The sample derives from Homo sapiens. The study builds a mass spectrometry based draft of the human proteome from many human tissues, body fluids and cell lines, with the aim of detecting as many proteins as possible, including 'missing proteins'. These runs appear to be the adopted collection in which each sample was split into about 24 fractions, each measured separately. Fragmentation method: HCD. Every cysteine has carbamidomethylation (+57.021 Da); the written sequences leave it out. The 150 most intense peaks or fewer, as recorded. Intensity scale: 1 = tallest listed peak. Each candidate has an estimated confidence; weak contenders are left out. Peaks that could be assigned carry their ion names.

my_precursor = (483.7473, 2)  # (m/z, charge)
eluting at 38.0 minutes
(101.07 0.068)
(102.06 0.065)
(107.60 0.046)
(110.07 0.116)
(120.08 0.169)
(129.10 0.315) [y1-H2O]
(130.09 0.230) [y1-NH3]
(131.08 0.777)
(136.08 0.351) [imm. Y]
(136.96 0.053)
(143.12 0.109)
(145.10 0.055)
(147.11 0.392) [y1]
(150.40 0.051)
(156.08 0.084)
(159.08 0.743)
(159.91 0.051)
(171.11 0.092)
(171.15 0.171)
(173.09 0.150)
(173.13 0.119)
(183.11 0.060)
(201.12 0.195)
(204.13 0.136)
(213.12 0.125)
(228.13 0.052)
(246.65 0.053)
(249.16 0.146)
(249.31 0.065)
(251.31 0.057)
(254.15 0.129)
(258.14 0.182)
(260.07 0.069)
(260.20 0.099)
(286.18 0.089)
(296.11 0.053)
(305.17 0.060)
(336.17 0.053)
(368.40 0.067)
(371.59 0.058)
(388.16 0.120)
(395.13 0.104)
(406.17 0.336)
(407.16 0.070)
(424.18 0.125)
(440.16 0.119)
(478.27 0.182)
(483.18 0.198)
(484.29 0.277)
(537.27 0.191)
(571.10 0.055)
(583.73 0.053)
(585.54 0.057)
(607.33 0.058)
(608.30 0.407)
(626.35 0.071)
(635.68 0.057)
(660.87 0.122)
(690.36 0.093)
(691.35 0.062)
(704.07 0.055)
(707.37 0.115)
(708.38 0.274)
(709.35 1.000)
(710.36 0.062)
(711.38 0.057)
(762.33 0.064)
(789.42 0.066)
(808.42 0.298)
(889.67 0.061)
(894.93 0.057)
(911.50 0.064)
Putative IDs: {"(carb)-DTVALNYK": "possible, 50%", "anything else": "possible, 50%"}